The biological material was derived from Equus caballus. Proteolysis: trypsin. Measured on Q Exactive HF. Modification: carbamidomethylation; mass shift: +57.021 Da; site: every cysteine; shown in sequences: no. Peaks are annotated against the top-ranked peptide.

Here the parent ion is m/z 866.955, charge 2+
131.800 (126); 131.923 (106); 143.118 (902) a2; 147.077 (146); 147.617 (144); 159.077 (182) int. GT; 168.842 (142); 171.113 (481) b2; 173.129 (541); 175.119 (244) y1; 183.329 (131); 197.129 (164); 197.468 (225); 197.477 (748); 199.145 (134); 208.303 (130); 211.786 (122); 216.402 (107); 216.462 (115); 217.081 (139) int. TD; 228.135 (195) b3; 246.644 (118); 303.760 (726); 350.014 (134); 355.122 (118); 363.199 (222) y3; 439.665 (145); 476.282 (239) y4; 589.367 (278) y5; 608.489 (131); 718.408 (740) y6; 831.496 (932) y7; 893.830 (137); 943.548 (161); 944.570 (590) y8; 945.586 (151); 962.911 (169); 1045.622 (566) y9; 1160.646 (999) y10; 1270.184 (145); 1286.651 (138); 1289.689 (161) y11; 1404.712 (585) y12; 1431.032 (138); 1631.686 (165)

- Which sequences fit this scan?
  GLGTDEDTLIEILTSR (almost certain)

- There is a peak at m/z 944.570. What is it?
  Ion: y8. m/z: 944.570. Corresponds to the last 8 residues (LIEILTSR), charge 1+.